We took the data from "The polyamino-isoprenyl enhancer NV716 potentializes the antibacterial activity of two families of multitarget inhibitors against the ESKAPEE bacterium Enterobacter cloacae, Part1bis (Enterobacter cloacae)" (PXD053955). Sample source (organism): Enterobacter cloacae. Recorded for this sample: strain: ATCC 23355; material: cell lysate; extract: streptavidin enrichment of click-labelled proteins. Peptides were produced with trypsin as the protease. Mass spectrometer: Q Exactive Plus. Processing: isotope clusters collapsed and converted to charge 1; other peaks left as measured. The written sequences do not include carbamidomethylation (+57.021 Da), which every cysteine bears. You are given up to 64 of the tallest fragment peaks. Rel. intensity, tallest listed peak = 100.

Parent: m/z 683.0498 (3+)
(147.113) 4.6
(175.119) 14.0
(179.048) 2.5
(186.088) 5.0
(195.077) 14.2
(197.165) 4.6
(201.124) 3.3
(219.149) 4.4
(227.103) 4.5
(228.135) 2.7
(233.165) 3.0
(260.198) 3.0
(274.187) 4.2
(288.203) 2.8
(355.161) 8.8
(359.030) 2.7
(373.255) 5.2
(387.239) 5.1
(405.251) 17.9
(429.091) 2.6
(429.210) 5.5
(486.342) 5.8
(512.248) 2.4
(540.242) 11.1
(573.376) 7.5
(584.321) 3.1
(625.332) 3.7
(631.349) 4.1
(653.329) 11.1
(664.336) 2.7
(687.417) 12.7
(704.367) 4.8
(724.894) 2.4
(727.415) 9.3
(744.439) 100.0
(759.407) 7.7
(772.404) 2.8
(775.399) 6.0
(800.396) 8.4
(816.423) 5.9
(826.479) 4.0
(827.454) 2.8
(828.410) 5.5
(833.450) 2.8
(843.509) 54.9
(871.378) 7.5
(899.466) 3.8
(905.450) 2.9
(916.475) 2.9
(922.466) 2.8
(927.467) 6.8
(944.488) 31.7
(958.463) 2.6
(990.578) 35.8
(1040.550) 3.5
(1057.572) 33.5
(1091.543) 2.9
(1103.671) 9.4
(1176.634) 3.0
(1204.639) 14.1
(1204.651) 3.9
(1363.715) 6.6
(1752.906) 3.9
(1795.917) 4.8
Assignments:
y7 744.439
y8 843.509
y9 990.578
b9 1057.572
b8 944.488
b3 405.251
b10 1204.639
y1 175.119
y6 687.417
internal PEQGQ 540.242
internal PEQGQL 653.329
y10 1103.671
y7-NH3 727.415
internal PEQ 355.161
b6 759.407
y5 573.376
b8-NH3 927.467
b7 816.423
y4 486.342
y3 373.255
b3-H2O 387.239
internal QG 186.088
internal PE 227.103
y2 274.187
b5 631.349
y8-NH3 826.479
b9-NH3 1040.550
internal SL 201.124
b14-H2O 2+ 772.404
Proposed peptide: KYLPEQGQLFVGNSLVVR (firm, 99%)
Calculated mass: 2046.1262 Da
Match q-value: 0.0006
Protein's organism: Enterobacter cloacae
Precursor neutral mass: 2046.128 Da
Residues the ladder does not order: K1-L3, P4-E5